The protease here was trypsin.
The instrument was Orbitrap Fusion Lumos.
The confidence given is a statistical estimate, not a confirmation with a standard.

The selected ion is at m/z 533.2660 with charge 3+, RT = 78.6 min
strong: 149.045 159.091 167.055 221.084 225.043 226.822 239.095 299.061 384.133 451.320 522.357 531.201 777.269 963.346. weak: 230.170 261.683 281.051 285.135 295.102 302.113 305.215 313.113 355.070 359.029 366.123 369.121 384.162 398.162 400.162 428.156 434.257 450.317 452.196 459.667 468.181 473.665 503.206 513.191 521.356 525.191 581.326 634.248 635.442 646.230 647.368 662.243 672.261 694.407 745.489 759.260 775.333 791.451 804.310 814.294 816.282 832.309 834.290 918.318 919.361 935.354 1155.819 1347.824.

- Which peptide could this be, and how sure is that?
  MDHFMDWLAK(+304.21) (99%)

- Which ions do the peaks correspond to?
    451.320 y1
  522.357 y2
  261.683 y2^2
  635.442 y3
  384.133 b3
  531.201 b4
  662.243 b5
  777.269 b6
  963.346 b7
  366.123 b3-H2O
  513.191 b4-H2O
  759.260 b6-H2O
  503.206 a4
  634.248 a5
  935.354 a7
  285.135 internal HF
  302.113 internal DW
  400.162 internal DHF
  159.091 immonium W
  305.215 cleaved tag

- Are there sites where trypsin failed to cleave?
  Zero missed sites.

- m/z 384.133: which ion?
  Peak m/z 384.133 -> b3: the first 3 residues (MDH), charge 1+.

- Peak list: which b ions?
  b3, b4, b5, b6 and b7.